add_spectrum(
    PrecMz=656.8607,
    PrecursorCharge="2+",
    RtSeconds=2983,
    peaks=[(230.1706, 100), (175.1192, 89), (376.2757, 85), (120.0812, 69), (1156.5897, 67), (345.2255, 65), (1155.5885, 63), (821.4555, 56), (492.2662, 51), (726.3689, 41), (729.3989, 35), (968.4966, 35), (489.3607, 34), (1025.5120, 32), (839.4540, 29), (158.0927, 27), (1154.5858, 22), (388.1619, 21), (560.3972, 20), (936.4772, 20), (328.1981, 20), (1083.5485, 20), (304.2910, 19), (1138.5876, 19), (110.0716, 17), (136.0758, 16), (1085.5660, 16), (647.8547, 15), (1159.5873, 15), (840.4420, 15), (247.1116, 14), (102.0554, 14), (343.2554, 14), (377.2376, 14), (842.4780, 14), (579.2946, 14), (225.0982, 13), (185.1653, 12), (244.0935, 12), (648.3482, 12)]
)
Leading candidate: [TMT6plex]-FN[Deamidated]SFLEGLR
Conf.: 0.99
PTMs: a TMT 6/10/11-plex tag on the N-terminus and deamidation on N2
Chemical formula: C58[13C]4H94N13[15N]O17
Calculated mass: 1311.7026 Da
Precursor error: +3.2 ppm
Intensity explained: 57%
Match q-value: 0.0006
Precursor neutral mass: 1311.707 Da
Order not shown by the fragments: none
Labelled peaks: y1 175.1192, y3 345.2255, y7 821.4555, y8 936.4772, b1 377.2376, b2 492.2662, b3 579.2946, b4 726.3689, b5 839.4540, b6 968.4966, b7 1025.5120, b8 1138.5876, y1-NH3 158.0927, y3-NH3 328.1981, prec-H2O++ 647.8547, prec-NH3++ 648.3482, imm. E 102.0554, imm. F 120.0812, intact tag 230.1706

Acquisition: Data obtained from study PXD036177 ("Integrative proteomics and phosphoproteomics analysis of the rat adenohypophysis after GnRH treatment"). The biological material was derived from Rattus norvegicus. Conditions of this sample: material: adenohypophysis; multiplexed conditions: negative control and GnRH (gonadorelin) treated. The digest was prepared with trypsin. The measurements used Q Exactive HF as the mass spectrometer and HCD for fragmentation.